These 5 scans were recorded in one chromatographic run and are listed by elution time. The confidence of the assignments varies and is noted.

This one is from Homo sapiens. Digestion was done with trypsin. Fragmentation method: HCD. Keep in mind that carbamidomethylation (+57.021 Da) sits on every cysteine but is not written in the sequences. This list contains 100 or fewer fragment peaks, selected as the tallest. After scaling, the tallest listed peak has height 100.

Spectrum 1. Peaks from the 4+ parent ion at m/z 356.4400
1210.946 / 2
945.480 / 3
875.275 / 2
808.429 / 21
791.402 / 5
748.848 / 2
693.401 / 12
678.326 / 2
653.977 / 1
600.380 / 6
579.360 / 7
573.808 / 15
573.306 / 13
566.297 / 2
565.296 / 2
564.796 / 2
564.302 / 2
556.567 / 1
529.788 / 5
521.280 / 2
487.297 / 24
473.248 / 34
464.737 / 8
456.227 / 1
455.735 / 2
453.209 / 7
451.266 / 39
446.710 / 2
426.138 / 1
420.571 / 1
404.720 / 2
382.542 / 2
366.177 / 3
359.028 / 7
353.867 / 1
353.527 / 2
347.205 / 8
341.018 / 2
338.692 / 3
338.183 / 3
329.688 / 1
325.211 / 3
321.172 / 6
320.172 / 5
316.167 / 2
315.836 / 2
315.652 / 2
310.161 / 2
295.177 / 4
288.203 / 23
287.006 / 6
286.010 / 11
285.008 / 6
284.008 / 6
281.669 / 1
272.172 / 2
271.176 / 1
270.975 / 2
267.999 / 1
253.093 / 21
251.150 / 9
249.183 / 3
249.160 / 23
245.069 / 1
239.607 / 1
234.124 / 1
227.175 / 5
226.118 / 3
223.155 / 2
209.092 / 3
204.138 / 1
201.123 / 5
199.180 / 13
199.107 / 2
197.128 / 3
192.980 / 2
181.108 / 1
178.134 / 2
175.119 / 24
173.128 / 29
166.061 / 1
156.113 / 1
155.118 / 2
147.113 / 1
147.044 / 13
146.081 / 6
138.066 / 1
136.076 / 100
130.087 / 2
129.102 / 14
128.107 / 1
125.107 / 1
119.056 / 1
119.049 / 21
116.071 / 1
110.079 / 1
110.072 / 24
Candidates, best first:
  YLSLHDNKYIR picked at isotope +1	90%
Cleavages seen: 9 of 10
Source protein: WD repeat-containing protein 82 (WDR82, Q6UXN9)
Position in protein: 91-101
Order not fixed by the main ion series: Y1-L2
Annotated peaks:
| m/z | ion |
|---|---|
| 136.076 | Y immonium |
| 451.266 | y3 |
| 473.248 | y7^2 |
| 173.128 | internal LS-CO |
| 110.072 | H immonium |
| 175.119 | y1 |
| 288.203 | y2 |
| 249.160 | a2 |
| 253.093 | internal HD |
| 808.429 | y6 |
| 573.808 | y9^2 isotope |
| 573.306 | y9^2 |
| 693.401 | y5 |
| 251.150 | internal LH |
| 347.205 | y5^2 |
| 464.737 | y7-NH3^2 |
| 579.360 | y4 |
| 453.209 | internal SLHD |
| 320.172 | internal SLH-H2O |
| 529.788 | y8^2 |
| 791.402 | y6-NH3 |
| 201.123 | internal LS |
| 366.177 | internal LHD |
| 945.480 | y7 |
| 338.183 | internal SLH |
| 338.692 | y5-NH3^2 |
| 404.720 | y6^2 |
| 382.542 | y9^3 |
| 223.155 | internal LH-CO |
| 565.296 | y9-NH3^2 isotope |
| 315.836 | y7^3 |
| 521.280 | y8-NH3^2 |
| 564.302 | y9-H2O^2 |
| 353.527 | y8^3 |
| 564.796 | y9-NH3^2 |
| 281.669 | y4-NH3^2 |
| 271.176 | y2-NH3 |

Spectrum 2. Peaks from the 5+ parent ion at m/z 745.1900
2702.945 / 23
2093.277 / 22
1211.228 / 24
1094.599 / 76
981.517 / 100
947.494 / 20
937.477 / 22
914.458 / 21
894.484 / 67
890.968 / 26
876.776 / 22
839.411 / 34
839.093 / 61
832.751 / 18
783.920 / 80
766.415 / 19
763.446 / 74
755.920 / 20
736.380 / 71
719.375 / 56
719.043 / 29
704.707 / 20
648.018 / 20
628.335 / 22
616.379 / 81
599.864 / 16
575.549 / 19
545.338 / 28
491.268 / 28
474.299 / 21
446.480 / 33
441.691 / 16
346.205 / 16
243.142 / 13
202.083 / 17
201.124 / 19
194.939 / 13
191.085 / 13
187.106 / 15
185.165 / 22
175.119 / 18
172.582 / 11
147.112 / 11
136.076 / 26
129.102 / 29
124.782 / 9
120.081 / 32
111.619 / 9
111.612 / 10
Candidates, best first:
  NSMYHNKHVFKDKVVLDVGSGTGILSMFAAKAGAK picked at isotope +1	75%
  NSMYHN[Deamidated]KHVFKDKVVLDVGSGTGILSMFAAKAGAK	10%
Deamidation and a 13C precursor both add about 1 Da.
Source protein: Protein arginine N-methyltransferase 8 (PRMT8, Q9NR22)
Position in protein: 101-135
Annotated peaks, assuming the first:
| m/z | ion |
|---|---|
| 981.517 | y10 |
| 616.379 | y7 |
| 783.920 | y17^2 |
| 1094.599 | y11 |
| 763.446 | y8 |
| 894.484 | y9 |
| 719.375 | b18^3 isotope |
| 120.081 | F immonium |
| 719.043 | b18^3 |
| 129.102 | y1-H2O |
| 545.338 | y6 |
| 491.268 | y10^2 |
| 890.968 | y19^2 |
| 136.076 | Y immonium |
| 474.299 | y5 |
| 914.458 | b15^2 |
| 947.494 | y20^2 |
| 201.124 | y2-NH3 |
| 202.083 | b2 |
| 346.205 | y4 |
| 243.142 | internal NK |
| 147.112 | y1 |

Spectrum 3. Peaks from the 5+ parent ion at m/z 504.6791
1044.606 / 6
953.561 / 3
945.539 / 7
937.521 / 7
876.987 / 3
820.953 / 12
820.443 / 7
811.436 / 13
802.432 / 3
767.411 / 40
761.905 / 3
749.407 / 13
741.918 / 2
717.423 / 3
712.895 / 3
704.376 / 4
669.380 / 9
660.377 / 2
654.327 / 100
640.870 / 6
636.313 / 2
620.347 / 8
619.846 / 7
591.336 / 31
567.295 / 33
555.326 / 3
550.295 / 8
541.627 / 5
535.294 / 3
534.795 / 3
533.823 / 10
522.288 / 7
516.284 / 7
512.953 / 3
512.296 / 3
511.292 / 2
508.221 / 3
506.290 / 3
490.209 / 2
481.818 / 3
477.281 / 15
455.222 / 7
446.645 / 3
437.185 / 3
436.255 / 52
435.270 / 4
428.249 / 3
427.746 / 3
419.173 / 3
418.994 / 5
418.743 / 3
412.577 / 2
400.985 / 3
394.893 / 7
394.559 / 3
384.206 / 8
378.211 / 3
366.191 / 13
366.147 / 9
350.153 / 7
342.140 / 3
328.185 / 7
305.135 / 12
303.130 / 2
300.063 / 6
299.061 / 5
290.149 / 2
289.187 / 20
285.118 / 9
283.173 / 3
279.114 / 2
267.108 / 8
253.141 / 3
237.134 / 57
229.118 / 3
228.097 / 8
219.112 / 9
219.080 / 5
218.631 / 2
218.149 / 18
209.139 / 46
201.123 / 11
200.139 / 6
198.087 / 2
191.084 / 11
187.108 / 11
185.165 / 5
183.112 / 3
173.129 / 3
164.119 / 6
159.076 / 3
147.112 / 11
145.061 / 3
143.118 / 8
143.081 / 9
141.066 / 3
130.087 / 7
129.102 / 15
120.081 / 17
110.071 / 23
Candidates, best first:
  HVFKDKVVLDVGSGTGILSMFAAK	99%
Precursor error: -1.0 ppm
Cleavages seen: 20 of 23
Source protein: Protein arginine N-methyltransferase 8 (PRMT8, Q9NR22)
Position in protein: 108-131
Order not fixed by the main ion series: H1-V2, D5-K6, G14-T15
Annotated peaks:
| m/z | ion |
|---|---|
| 654.327 | y6 |
| 237.134 | b2 |
| 436.255 | y4 |
| 209.139 | a2 |
| 767.411 | y7 |
| 567.295 | y5 |
| 591.336 | b10^2 |
| 110.071 | H immonium |
| 289.187 | y3 |
| 218.149 | y2 |
| 120.081 | F immonium |
| 477.281 | b8^2 |
| 129.102 | y1-H2O |
| 749.407 | y7-H2O |
| 366.191 | b3-H2O |
| 811.436 | b16-H2O^2 |
| 191.084 | internal SM-CO |
| 201.123 | y2-NH3 |
| 147.112 | y1 |
| 533.823 | b9^2 |
| 219.112 | internal FA |
| 143.081 | internal AA |
| 366.147 | internal SMF |
| 669.380 | b12^2 |
| 384.206 | b3 |
| 350.153 | internal MFA |
| 130.087 | y1-NH3 |
| 937.521 | y9 |
| 328.185 | internal VLD |
| 820.443 | b16^2 |
| 640.870 | b11^2 |
| 200.139 | y2-H2O |
| 219.080 | internal SM |
| 141.066 | internal GT-H2O |
| 428.249 | b7^2 isotope |
| 427.746 | b7^2 |
| 512.296 | b4 |
| 953.561 | b8 |
| 437.185 | internal SMFA |
| 394.559 | b10^3 |
| 876.987 | b17^2 |
| 712.895 | b13^2 |
| 159.076 | internal GT |
| 378.211 | b6^2 |
| 229.118 | internal LD |
| 145.061 | internal GS |
| 418.743 | b7-H2O^2 |
| 636.313 | y6-H2O |
| 279.114 | internal MF |
| 303.130 | internal GSGT |
| 290.149 | internal FAA |
| 660.377 | b12-H2O^2 |
| 218.631 | y4^2 |

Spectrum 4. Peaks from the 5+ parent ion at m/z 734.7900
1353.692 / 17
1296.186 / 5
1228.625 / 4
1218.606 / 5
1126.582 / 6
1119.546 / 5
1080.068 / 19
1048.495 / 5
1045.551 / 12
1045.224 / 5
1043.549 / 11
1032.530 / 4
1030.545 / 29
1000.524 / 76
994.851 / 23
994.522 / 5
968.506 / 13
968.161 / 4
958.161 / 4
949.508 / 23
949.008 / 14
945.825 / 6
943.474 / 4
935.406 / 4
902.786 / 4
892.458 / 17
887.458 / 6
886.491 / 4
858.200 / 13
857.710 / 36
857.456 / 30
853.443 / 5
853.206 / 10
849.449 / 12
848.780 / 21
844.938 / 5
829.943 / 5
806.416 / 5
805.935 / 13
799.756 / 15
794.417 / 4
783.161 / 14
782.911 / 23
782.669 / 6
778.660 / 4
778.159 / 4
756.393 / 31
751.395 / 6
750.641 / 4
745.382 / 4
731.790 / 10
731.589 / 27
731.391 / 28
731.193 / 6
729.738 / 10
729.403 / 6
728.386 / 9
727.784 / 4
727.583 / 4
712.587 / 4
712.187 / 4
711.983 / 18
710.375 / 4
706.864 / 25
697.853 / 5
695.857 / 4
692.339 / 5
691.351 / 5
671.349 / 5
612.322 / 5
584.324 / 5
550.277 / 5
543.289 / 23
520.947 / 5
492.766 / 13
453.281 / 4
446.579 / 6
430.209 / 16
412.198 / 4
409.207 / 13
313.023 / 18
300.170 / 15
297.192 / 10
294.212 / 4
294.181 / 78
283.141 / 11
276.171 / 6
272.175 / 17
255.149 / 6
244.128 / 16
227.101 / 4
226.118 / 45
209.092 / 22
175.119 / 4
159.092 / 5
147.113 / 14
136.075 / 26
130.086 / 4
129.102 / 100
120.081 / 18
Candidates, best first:
  DKWLKPGGLMFPDRAALYVVAIEDRQYKDFK	99%
Precursor error: -1.1 ppm
Cleavages seen: 19 of 30
Source protein: Protein arginine N-methyltransferase 8 (PRMT8, Q9NR22)
Position in protein: 205-235
Order not fixed by the main ion series: D1-K2, G7-M10, P12-A16, I22-E23, R25-Y27
Annotated peaks:
| m/z | ion |
|---|---|
| 129.102 | y1-H2O |
| 294.181 | y2 |
| 1000.524 | y26^3 |
| 226.118 | b2-H2O |
| 756.393 | y12^2 |
| 1030.545 | b18^2 |
| 731.391 | p-NH3^5 |
| 731.589 | p-NH3^5 isotope |
| 136.075 | Y immonium |
| 706.864 | y11^2 |
| 949.508 | b17^2 isotope |
| 543.289 | b4 |
| 848.780 | y21^3 |
| 1080.068 | b19^2 |
| 120.081 | F immonium |
| 892.458 | b16^2 |
| 272.175 | internal WL-CO |
| 1353.692 | b12-NH3 |
| 244.128 | b2 |
| 430.209 | b3 |
| 799.756 | y20^3 |
| 300.170 | internal WL |
| 147.113 | y1 |
| 949.008 | b17^2 |
| 805.935 | y13^2 |
| 492.766 | y7^2 |
| 409.207 | y3 |
| 1045.551 | b27^3 isotope |
| 731.790 | p-NH3^5 2nd isotope |
| 276.171 | y2-H2O |
| 731.193 | p-H2O^5 |
| 887.458 | y14^2 |
| 550.277 | y8^2 |
| 1045.224 | b27^3 |
| 159.092 | W immonium |
| 671.349 | y10^2 |
| 697.853 | y11-H2O^2 |
| 130.086 | y1-NH3 |
| 968.161 | y25^3 |
| 412.198 | b3-H2O |
| 227.101 | b2-NH3 |

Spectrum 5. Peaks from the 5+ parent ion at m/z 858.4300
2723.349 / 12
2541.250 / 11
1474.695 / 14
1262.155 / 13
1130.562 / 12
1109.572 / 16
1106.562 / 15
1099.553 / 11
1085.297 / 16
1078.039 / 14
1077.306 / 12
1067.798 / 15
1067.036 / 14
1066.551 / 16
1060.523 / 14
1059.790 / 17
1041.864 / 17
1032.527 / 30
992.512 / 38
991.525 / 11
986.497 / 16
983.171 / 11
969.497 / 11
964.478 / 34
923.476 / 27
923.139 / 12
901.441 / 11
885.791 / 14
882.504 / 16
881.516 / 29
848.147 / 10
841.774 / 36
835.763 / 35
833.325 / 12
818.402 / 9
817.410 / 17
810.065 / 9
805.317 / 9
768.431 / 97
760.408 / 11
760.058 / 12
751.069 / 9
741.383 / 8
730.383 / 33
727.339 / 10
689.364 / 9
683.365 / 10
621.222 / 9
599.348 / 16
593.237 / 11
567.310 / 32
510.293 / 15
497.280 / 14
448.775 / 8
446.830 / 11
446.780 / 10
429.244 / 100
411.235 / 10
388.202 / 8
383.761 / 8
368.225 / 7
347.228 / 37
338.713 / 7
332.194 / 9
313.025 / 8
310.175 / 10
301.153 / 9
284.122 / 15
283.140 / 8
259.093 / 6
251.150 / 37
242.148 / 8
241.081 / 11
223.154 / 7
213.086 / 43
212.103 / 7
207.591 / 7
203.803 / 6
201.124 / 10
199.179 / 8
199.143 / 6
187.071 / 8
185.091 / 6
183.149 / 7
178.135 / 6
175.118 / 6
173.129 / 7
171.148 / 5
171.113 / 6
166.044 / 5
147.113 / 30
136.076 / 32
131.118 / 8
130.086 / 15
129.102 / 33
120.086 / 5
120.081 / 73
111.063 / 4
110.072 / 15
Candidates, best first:
  HLYTKDIDIHEVRIGWSLTTSGMLLGEEEFSYGYSLK	90%
Precursor error: -1.4 ppm
Cleavages seen: 13 of 36
Source protein: Heterogeneous nuclear ribonucleoprotein U (HNRNPU, Q00839)
Position in protein: 348-384
Order not fixed by the main ion series: H1-L2, Y3-D8, I9-S17, L18-T19, T20-G22, M23-L24, L25-E29, S35-L36
Annotated peaks:
| m/z | ion |
|---|---|
| 120.081 | F immonium |
| 251.150 | b2 |
| 347.228 | y3 |
| 841.774 | b22^3 |
| 964.478 | y8 |
| 129.102 | y1-H2O |
| 730.383 | y6 |
| 567.310 | y5 |
| 136.076 | Y immonium |
| 1032.527 | b17^2 |
| 147.113 | y1 |
| 923.476 | b24^3 isotope |
| 817.410 | y7 |
| 986.497 | b8 |
| 110.072 | H immonium |
| 130.086 | y1-NH3 |
| 510.293 | y4 |
| 1262.155 | b22^2 |
| 760.058 | b19^3 |
| 923.139 | b24^3 |
| 223.154 | a2 |